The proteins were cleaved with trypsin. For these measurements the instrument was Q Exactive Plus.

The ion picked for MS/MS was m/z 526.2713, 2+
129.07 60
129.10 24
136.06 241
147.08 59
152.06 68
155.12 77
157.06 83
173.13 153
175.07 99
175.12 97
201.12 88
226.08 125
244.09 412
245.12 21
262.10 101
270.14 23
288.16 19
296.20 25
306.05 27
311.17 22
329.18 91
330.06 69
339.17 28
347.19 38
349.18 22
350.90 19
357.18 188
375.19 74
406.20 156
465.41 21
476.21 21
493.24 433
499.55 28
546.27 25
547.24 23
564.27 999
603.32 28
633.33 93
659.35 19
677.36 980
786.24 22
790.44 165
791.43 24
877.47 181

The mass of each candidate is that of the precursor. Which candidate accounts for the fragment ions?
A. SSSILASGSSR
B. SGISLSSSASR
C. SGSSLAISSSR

Which one? A, SSSILASGSSR.

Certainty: confident, 99%
Annotation: 147.08 = a2, 157.06 = b2-H2O, 173.13 = internal SI-CO, 175.07 = b2, 175.12 = y1, 201.12 = internal SI, 244.09 = b3-H2O, 245.12 = y2-NH3, 262.10 = b3, 270.14 = internal SSI-H2O, 288.16 = internal SSI, 329.18 = internal LASG, 347.19 = a4, 349.18 = y3, 357.18 = b4-H2O, 375.19 = b4, 406.20 = y4, 476.21 = y5-NH3, 493.24 = y5, 546.27 = y6-H2O, 547.24 = y6-NH3, 564.27 = y6, 659.35 = y7-H2O, 677.36 = y7, 790.44 = y8, 877.47 = y9